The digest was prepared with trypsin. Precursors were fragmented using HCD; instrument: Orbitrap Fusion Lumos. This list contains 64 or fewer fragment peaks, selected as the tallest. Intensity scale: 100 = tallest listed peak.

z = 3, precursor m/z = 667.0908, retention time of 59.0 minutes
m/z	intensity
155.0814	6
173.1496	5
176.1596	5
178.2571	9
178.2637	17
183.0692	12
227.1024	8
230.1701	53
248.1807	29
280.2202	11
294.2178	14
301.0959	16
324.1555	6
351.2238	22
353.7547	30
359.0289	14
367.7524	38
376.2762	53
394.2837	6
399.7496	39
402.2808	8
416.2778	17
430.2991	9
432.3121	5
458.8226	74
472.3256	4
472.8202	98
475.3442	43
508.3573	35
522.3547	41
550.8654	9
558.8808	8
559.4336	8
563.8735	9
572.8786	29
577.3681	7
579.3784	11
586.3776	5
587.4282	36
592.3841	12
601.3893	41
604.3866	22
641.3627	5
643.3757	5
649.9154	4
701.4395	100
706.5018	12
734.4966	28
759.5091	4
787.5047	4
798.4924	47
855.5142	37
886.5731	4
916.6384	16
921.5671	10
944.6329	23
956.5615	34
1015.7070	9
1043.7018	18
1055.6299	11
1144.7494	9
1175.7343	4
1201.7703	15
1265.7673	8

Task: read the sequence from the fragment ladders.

The precursor, m/z 667.0908 with charge state 3+, has neutral mass 1998.251 Da.

From a start of water plus a proton (19.018), the y ions read from the C-terminal end:
y1 376.2762: +357.2584 = K(+229.16)
y2 475.3442: +99.0680 = V
y3 604.3866: +129.0424 = E
y4 701.4395: +97.0529 = P
y5 798.4924: +97.0529 = P
y6 855.5142: +57.0218 = G
y7 956.5615: +101.0473 = T
y8 1055.6299: +99.0684 = V
y10 1265.7673: +210.1374 = possibly L/I + P
From the final y ion to the whole peptide (MH+): 733.49 = possibly F + K(+229.16), after taking off the terminal +229.16

Here is the b series, read from the N-terminus and starting from a proton (1.007):
b1 587.4282: +586.4209 = K(+229.16) with the terminal +229.16
b2 734.4966: +147.0684 = F
b4 944.6329: +210.1363 = possibly L/I + P
b5 1043.7018: +99.0689 = V
b6 1144.7494: +101.0476 = T
b7 1201.7703: +57.0209 = G

What the steps support is (+229.16)-K(+229.16)F(210.1363 Da)VTGPPEVK(+229.16); they leave the rest open.

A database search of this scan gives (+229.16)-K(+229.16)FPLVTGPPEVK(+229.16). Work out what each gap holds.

210.1363: PL, 210.137 by calculation
Total: 1998.249 Da calculated, 1998.251 Da from the precursor.

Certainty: 99%
Peak identities:
155.08 int(GP)
227.10 int(PE)
230.17 tag ion
294.22 b(1)++
324.16 int(PPE)
351.22 y(4)++
367.75 b(2)++
376.28 y(1)
399.75 y(5)++
416.28 b(3)++
472.82 b(4)++
475.34 y(2)
522.35 b(5)++
559.43 a(1)
563.87 b(6)-H2O++
572.88 b(6)++
586.38 y(3)-H2O
587.43 b(1)
592.38 b(7)-H2O++
601.39 b(7)++
604.39 y(3)
649.92 b(8)++
701.44 y(4)
706.50 a(2)
734.50 b(2)
798.49 y(5)
855.51 y(6)
916.64 a(4)
944.63 b(4)
956.56 y(7)
1015.71 a(5)
1043.70 b(5)
1055.63 y(8)
1144.75 b(6)
1201.77 b(7)
1265.77 y(10)